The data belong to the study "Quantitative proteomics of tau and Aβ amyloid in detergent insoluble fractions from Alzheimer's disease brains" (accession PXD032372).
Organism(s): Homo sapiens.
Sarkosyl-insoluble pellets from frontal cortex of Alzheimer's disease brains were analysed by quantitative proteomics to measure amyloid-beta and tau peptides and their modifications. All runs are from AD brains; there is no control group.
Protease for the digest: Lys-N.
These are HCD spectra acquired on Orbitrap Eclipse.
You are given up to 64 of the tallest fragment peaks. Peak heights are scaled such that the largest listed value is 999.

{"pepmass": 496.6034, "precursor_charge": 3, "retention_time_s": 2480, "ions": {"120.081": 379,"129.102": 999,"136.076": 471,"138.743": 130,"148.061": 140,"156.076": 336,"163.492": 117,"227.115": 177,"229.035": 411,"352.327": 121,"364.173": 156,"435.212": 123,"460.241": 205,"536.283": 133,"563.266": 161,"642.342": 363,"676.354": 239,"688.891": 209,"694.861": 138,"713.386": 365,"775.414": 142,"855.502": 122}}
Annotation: y_2 227.115, y_3 364.173, y_4 435.212, y_5 563.266, y_6 676.354, y_7 775.414, b_6 642.342, b_7 713.386
Top hit: KVDEAVAVLQAHHA
Confidence: very high
Calculated monoisotopic mass: 1486.7892 Da | Mass error: -0.6 ppm | Bonds covered: 7 of 13 | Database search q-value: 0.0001 | Taxon: Homo sapiens | Residues whose order the peaks leave open: K1-V6, H13-A14